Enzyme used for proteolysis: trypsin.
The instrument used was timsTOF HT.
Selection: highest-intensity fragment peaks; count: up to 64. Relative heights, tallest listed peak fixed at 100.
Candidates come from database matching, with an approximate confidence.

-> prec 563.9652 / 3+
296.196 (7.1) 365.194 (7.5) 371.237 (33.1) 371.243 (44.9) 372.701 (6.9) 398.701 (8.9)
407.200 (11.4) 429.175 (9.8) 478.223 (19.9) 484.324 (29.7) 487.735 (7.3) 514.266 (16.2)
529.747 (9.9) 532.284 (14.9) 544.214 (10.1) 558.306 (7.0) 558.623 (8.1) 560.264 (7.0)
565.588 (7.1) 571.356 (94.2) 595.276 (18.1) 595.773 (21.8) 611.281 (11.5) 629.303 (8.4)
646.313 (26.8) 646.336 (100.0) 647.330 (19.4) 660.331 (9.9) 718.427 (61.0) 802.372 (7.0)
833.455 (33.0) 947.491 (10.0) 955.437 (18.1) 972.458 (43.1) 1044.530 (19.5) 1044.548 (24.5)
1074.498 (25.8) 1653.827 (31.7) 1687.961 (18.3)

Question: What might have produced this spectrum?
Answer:
  FRIDNPNDFSLPVR, very high, 99%

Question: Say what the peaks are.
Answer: 371.243 y3, 478.223 b8-NH3++, 484.324 y4, 514.266 y9-NH3++, 532.284 b4, 560.264 b9++, 571.356 y5, 595.276 b10-NH3++, 595.773 b10-NH3++ 13C, 629.303 b5-NH3, 646.336 b5, 660.331 b11++, 718.427 y6, 833.455 y7, 947.491 y8, 955.437 b8-NH3, 972.458 b8, 1044.548 y9

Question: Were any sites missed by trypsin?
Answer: The chain stayed uncut after R2, which makes 1.

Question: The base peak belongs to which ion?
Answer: For m/z 646.336, the assignment is b5: the first 5 residues (FRIDN), charge 1+.

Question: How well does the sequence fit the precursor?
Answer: Error in ppm: +6.1 (calculated m/z 563.9618).